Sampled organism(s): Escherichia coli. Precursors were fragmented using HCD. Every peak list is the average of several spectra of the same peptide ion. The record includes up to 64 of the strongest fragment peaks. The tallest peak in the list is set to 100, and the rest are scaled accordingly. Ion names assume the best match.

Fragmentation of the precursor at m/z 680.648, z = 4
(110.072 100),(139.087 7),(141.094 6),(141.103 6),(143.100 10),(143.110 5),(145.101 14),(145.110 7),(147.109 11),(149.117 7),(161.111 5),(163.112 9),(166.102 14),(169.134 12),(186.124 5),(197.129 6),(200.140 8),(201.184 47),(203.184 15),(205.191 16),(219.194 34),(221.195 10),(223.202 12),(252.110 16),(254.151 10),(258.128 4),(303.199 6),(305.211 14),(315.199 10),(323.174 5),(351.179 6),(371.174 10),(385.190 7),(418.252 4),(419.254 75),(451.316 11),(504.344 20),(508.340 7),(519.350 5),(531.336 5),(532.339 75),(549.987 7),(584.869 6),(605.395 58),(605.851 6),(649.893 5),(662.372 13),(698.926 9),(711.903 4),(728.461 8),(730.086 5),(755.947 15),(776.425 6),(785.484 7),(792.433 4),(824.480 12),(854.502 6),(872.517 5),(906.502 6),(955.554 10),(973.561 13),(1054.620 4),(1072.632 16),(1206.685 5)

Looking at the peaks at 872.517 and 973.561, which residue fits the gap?
Taking the difference yields 101.044, in agreement with threonine (T), residue mass 101.048.

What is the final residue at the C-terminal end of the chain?
The residue is lysine (K).

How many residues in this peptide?
17 amino acid residues.

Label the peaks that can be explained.
451.316 y1 +K[+304.2054], 508.340 y2 +G, 605.395 y3 +P, 303.199 y3(2+), 519.350 y4(2+) +K[+304.2054], 584.869 y5(2+) +M, 698.926 y7(2+) +VE, 755.947 y8(2+) +N, 824.480 y9(2+) +H, 549.987 y9(3+), 730.086 y15(3+), 419.254 b1 +[+304.2054]-N, 532.339 b2 +I, 728.461 b4 +PV, 785.484 b5 +G, 872.517 b6 +S, 973.561 b7 +T, 1072.632 b8 +V, 662.372 b10(2+) +HN, 711.903 b11(2+) +V, 776.425 b12(2+) +E, 854.502 b6-H2O, 955.554 b7-H2O, 1054.620 b8-H2O, 504.344 a2, 169.134 int. PV-CO, 197.129 int. PV, 252.110 int. HN, 254.151 int. PVG, 351.179 int. VHN, 110.072 immonium H, 305.211 whole tag

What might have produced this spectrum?
[+304.2054]-NIPVGSTVHNVEMK[+304.2054]PGK[+304.2054] (99%)

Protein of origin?
Large ribosomal subunit protein uL2 (rplB, P60422), residues 134 to 150.

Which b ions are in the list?
b1, b2, b4, b5, b6, b7, b8, b10, b11 and b12.

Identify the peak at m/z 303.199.
At m/z 303.199: y3(2+), corresponding to the last 3 residues (PGK), charge 2+.